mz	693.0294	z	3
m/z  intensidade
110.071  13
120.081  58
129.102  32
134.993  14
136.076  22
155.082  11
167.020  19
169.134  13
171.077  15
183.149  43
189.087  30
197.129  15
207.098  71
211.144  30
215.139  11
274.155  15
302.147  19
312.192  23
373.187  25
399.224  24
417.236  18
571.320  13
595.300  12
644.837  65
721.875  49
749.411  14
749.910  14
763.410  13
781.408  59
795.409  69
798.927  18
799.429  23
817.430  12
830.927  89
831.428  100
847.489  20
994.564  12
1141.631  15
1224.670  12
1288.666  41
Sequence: VPFPRLHFFM[+15.9949]PGFAPLTS - 99%
Mass error: +0.4 ppm | Matched intensity: 74% | Cleavages seen: 9 of 17 | Neutral mass: 2076.066 Da
Assigned peaks: 207.10 [y2 +TS], 417.24 [y4 +PL], 197.13 [b2 +VP], 847.49 [b7], 994.56 [b8 +F], 1141.63 [b9 +F], 571.32 [b9²⁺], 1288.67 [b10 +M[+15.9949]], 644.84 [b10²⁺], 721.88 [b12²⁺ +PG], 795.41 [b13²⁺ +F], 830.93 [b14²⁺ +A], 189.09 [y2-H2O], 399.22 [y4-H2O], 1224.67 [b10-CH4SO], 169.13 [a2], 155.08 [int(PG)], 183.15 [int(PL-CO)], 211.14 [int(PL)], 215.14 [int(LT)], 312.19 [int(PLT)], 373.19 [int(PGFA)], 110.07 [immonium H], 120.08 [immonium F], 831.43 [b14²⁺ M+1]

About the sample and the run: The study covers Escherichia coli and Homo sapiens. Conditions of this sample: strain: A549; material: cells. The peptides were not produced by a protease digestion step. Fragmentation by HCD; spectra measured on Orbitrap Exploris 480.